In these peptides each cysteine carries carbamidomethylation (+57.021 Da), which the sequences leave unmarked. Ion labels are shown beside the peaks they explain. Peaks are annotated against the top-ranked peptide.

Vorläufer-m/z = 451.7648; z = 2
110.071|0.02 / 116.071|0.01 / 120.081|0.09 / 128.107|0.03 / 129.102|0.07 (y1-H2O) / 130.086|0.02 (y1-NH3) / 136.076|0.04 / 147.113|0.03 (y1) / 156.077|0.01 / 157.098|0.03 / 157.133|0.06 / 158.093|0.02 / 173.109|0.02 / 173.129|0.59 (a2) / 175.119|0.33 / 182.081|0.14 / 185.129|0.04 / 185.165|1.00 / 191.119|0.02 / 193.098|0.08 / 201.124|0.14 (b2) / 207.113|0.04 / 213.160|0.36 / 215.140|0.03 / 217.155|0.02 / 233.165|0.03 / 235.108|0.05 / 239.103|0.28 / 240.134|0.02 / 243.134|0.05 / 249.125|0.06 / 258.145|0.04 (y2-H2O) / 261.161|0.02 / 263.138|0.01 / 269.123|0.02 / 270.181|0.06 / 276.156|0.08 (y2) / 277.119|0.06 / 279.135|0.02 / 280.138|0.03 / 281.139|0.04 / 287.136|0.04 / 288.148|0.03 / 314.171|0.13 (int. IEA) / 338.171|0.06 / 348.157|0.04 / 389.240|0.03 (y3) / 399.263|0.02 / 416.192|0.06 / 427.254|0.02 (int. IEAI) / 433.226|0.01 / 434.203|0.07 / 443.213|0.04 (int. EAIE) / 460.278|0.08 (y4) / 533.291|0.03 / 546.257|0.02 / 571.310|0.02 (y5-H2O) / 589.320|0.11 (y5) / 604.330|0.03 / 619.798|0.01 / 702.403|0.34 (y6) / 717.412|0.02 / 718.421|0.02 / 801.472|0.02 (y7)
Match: TVIEAIEK
Chance of being right: 0.99
Lower-ranked matches: none
Elemental formula: C40H71N9O14
Error: +3.3 ppm
Bonds covered: 7 of 7
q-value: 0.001
From protein: Apolipoprotein Bb, tandem duplicate 1 isoform X1 (apobb.1, A0A8M2B7H0)
Protein positions: 2076-2083
Taxon: Danio rerio
Precursor neutral mass: 901.515 Da

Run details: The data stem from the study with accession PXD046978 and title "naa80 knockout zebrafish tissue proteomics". Taxonomy: Danio rerio. Zebrafish carrying CRISPR knockout alleles of naa80, the actin N-terminal acetyltransferase, were used to test whether Naa80 acetylates actins in vivo. Skeletal muscle, heart and gut from wild-type, heterozygous and homozygous (two allele) adult fish were analysed by shotgun proteomics to read actin N-terminal acetylation status. Sample conditions: material: gut; genotype: wild type. Peptides were produced with trypsin as the protease. The peptide ions were fragmented by HCD; the mass spectrometer was Orbitrap Exploris 480.